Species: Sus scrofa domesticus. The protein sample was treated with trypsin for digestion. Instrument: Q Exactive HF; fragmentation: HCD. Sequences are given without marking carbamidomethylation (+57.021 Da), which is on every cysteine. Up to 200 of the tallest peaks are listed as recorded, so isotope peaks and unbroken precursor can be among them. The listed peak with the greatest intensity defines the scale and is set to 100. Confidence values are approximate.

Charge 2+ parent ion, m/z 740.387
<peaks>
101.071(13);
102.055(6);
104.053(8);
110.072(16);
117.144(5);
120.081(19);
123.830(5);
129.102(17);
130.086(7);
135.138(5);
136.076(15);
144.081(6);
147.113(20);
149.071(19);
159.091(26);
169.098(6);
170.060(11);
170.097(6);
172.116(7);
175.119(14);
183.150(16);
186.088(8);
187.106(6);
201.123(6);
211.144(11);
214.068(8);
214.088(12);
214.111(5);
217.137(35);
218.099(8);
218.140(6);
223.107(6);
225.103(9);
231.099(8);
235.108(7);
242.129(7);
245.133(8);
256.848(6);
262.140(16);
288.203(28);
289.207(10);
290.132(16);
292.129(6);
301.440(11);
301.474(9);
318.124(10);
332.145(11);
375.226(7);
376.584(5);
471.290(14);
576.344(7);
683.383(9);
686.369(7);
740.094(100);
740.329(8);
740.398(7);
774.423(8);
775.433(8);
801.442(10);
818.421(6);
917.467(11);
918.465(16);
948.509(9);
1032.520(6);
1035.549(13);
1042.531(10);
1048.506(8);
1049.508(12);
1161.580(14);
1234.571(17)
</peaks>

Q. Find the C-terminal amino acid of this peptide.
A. Residue: lysine (K).

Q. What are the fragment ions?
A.
y1	147.113
imm F	120.081
y1-H2O	129.102
y5	471.290
y11	1035.549
b3	332.145
y9	801.442
y10	948.509
b2	231.099
y1-NH3	130.086
imm E	102.055

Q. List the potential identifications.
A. TETISFGSVSPGGIK (high, 99%)

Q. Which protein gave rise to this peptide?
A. Protein 4.1 (EPB41L3, A0A8D0YFL2), residues 1307 to 1321 (other genes whose proteins hold it: 22).

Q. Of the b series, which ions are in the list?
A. b2 and b3.

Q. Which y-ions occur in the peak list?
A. y1, y5, y9, y10 and y11.